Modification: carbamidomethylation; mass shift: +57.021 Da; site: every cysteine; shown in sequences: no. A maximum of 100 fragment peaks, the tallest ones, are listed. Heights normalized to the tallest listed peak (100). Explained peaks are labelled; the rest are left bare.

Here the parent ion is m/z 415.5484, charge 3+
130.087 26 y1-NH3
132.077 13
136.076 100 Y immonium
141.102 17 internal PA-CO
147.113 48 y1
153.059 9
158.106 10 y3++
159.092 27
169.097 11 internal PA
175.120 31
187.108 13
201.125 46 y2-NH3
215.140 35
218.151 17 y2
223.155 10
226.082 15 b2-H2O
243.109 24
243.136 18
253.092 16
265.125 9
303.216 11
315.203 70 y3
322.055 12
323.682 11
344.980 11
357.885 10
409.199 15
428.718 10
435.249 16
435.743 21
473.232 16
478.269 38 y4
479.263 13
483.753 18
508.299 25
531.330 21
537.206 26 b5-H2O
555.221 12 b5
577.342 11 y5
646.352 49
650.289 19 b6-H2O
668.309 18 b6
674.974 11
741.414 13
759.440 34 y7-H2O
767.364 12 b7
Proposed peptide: DQHSSLVYPAK
Reliability: 0.99
Not ruled out: none close
Modifications: none
Elemental formula: C55H85N15O18
Bonds covered: 6 of 10
Residues the ladder does not order: D1-S5

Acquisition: Sample conditions: organism: Plasmodium falciparum; strain: NF54; extract: streptavidin pull-down of biotinylated proteins; method: nanoLC-MS/MS Orbitrap Exploris 480 DDA positive mode. Protein digestion was performed with trypsin. Note that fragmentation was by HCD.